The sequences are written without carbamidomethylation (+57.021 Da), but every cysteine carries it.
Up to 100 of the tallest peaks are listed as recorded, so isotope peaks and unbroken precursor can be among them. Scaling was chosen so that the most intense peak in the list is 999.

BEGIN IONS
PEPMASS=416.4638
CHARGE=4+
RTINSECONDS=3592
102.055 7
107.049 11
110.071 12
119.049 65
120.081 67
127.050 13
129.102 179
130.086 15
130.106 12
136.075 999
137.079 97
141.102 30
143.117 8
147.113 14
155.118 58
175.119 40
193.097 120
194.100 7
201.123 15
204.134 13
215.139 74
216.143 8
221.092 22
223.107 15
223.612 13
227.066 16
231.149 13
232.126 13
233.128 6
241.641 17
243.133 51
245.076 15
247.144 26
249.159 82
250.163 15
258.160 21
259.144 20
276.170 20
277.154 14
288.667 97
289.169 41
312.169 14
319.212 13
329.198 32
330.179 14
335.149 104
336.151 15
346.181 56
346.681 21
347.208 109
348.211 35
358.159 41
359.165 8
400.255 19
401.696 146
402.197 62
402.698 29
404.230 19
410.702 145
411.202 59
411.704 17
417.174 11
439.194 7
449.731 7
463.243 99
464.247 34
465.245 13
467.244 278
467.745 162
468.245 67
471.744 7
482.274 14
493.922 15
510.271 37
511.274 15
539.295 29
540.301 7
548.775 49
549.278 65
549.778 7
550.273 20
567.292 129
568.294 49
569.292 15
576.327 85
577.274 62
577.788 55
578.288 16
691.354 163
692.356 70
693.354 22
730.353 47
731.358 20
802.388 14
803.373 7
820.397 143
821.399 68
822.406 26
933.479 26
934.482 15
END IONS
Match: KFAYGYIEDLKCR (prob. 99%)
Mods: only the fixed ones
Molecular formula: C76H115N19O21S
Explained intensity: 85%
Bond coverage: 11 of 12
Organism: Homo sapiens
Precursor neutral mass: 1661.826 Da
Peak identities: imm(E) = 102.055 | imm(F) = 120.081 | imm(Y) = 136.075 | imm(Y) isotope = 137.079 | y1 = 175.119 | int YG-CO = 193.097 | int YG-CO isotope = 194.100 | int IE-CO = 215.139 | int IE-CO isotope = 216.143 | int YG = 221.092 | y3-NH3(2+) = 223.612 | int ED-H2O = 227.066 | y3(2+) = 232.126 | int IE = 243.133 | int ED = 245.076 | int YI-CO = 249.159 | int YI-CO isotope = 250.163 | b2-H2O = 258.160 | b2-NH3 = 259.144 | b2 = 276.170 | int YI = 277.154 | y4(2+) = 288.667 | y4(2+) isotope = 289.169 | a3 = 319.212 | b3-H2O = 329.198 | b3-NH3 = 330.179 | y2 = 335.149 | y2 isotope = 336.151 | y5(2+) = 346.181 | y5(2+) isotope = 346.681 | b3 = 347.208 | b3 isotope = 348.211 | int IED = 358.159 | int IED isotope = 359.165 | y6-H2O(2+) = 401.696 | y6-H2O(2+) isotope = 402.197 | y6-H2O(2+) 2nd isotope = 402.698 | y6(2+) = 410.702 | y6(2+) isotope = 411.202 | y6(2+) 2nd isotope = 411.704 | int FAYG = 439.194 | y3 = 463.243 | y3 isotope = 464.247 | y7(2+) = 467.244 | y7(2+) isotope = 467.745 | y7(2+) 2nd isotope = 468.245 | a4 = 482.274 | b4 = 510.271 | b4 isotope = 511.274 | a5 = 539.295 | a5 isotope = 540.301 | y8(2+) = 548.775 | b5-H2O = 549.278 | b5 = 567.292 | b5 isotope = 568.294 | b5 2nd isotope = 569.292 | y4 = 576.327 | y5 = 691.354 | y5 isotope = 692.356 | y5 2nd isotope = 693.354 | b6 = 730.353 | b6 isotope = 731.358 | y6-H2O = 802.388 | y6-NH3 = 803.373 | y6 = 820.397 | y6 isotope = 821.399 | y6 2nd isotope = 822.406 | y7 = 933.479 | y7 isotope = 934.482

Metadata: The origin of the sample is Homo sapiens. Secretome and extracellular vesicle proteins from AML blast cultures were analysed by LC-MS/MS on a Q Exactive. The sample: clinical group: acute myeloid leukemia; method: Q Exactive LC-MS/MS. Enzyme used for proteolysis: trypsin. Fragmentation: HCD.